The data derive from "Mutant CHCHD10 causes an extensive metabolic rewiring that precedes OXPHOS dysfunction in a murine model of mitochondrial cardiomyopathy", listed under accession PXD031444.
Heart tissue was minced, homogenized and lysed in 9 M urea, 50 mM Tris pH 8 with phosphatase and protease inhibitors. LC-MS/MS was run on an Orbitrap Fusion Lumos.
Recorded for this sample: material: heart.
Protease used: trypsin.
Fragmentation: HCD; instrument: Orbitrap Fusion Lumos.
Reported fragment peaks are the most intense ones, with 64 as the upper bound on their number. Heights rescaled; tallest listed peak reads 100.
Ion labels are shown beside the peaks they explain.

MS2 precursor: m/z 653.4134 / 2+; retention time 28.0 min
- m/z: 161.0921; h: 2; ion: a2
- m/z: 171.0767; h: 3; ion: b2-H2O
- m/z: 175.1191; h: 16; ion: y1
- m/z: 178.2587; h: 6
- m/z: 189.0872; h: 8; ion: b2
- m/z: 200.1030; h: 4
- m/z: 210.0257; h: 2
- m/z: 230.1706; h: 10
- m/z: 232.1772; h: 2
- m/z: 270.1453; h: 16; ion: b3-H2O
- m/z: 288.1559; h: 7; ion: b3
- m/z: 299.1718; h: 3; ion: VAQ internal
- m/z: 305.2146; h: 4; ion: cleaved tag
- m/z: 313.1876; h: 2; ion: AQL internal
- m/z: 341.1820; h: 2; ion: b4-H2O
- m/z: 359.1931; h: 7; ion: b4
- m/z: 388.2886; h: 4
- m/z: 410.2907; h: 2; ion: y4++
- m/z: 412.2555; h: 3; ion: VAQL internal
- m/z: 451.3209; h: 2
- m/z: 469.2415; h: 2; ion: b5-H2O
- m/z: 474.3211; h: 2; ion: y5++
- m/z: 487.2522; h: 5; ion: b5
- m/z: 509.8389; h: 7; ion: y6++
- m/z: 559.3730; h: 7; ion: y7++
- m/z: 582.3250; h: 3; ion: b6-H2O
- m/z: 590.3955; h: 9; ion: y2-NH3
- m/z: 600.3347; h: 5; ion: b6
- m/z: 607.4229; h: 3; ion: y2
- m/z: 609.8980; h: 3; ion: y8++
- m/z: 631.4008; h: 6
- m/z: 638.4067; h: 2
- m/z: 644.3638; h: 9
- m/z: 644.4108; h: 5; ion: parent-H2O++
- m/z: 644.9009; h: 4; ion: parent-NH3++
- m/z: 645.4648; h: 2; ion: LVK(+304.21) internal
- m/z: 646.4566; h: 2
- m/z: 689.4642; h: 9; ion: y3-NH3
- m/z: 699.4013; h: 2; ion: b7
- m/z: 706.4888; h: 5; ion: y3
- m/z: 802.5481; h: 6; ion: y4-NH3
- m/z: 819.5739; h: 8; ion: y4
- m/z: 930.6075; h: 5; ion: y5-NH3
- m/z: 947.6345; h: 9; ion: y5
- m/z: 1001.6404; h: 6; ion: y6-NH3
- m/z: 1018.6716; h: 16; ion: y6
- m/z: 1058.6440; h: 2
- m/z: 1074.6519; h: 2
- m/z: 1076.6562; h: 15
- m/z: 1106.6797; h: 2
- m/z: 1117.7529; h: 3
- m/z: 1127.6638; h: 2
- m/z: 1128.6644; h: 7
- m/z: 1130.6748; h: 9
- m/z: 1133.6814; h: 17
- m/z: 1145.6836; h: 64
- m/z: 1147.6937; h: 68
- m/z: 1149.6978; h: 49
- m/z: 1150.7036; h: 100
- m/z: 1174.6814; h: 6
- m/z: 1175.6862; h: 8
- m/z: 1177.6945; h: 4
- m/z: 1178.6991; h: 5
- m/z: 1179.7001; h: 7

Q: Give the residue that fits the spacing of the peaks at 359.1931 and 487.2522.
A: Gap: 128.0591 | Match: glutamine (Q) | Residue mass: 128.0586

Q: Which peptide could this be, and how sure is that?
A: STVAQLVK(+304.21)R - high, 99%

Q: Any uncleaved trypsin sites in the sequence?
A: The peptide has 1, after K8.